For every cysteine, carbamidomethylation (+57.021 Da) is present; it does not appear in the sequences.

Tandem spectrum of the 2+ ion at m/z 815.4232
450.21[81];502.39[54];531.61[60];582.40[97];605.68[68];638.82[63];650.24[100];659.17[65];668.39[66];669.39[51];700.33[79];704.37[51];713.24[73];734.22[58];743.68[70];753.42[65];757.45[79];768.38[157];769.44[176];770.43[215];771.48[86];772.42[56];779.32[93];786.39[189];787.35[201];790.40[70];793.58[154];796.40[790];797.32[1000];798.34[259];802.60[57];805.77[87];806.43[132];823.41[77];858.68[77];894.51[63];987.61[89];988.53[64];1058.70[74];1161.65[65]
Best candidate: EALEEAEKAQIAAEK 0.90
PTMs: none
Chemical formula: C69H116N18O27
Calculated mass: 1628.8257 Da
Precursor error: +3.8 ppm
Intensity explained: 9%
Bond coverage: 4 of 14
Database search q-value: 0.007
Protein: Laminin subunit beta-1 (LAMB1, A0A8C0PGS7)
Residues the ladder does not order: E1-E5, K8-Q10, I11-K15
Ion assignments:
- y5, 531.61
- y8, 858.68
- y9, 987.61
- y10, 1058.70
- prec-H2O++, 806.43
- y9 isotope, 988.53

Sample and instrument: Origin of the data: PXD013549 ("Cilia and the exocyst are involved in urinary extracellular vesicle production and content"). The sample comes from Canis lupus familiaris. Protease: trypsin. Acquired on LTQ Orbitrap Elite. Low-resolution MS/MS; allow 0.5 m/z on fragment masses.